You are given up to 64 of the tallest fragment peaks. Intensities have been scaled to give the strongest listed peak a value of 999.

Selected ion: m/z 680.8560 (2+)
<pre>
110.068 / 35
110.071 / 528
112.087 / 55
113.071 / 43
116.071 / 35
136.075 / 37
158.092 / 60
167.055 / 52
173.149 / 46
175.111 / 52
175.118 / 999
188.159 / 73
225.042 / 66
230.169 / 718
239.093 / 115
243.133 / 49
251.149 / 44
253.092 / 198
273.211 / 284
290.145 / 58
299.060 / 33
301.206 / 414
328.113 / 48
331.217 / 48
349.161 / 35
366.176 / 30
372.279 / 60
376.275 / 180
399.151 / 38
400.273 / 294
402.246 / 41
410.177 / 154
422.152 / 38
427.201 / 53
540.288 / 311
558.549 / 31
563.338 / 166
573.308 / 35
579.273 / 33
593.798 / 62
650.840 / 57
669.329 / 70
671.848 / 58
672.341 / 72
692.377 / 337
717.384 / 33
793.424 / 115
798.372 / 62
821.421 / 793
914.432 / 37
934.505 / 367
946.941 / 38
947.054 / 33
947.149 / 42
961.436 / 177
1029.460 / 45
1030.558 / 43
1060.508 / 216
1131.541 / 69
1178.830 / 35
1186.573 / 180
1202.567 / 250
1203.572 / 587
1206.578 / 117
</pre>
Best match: (tmt)-AVYEELHDR
Confidence in the match: near certain, 99%
Elemental formula: C57[13C]4H94N15[15N]O19
Mass error: -0.8 ppm
Cleavages seen: 8 of 8
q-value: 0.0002
Species: Chlamydomonas reinhardtii
Precursor neutral mass: 1359.697 Da
Order not fixed by the main ion series: none
Annotated peaks:
  175.118 y_1
  821.421 b_5
  230.169 whole tag
  110.071 immonium H
  301.206 b_1
  934.505 b_6
  692.377 b_4
  540.288 y_4
  400.273 b_2
  273.211 a_1
  1060.508 y_8
  253.092 int(HD)
  961.436 y_7
  563.338 b_3
  410.177 y_3-NH3
  793.424 a_5
  672.341 precursor-NH3 2+
  669.329 y_5
  798.372 y_6
  593.798 b_8 2+
  372.279 a_2
  158.092 y_1-NH3
  671.848 precursor-H2O 2+
  290.145 y_2
  112.087 immonium R-NH3
  427.201 y_3
  243.133 int(EL)
  251.149 int(LH)
  422.152 int(YEE)
  136.075 immonium Y
  366.176 int(LHD)

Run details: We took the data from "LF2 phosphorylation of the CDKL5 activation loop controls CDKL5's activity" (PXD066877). The sample is from Chlamydomonas reinhardtii. Sample conditions: method: TMT 6-plex, Q Exactive Plus. The peptides result from digestion with trypsin. The technique used to fragment the peptides was HCD.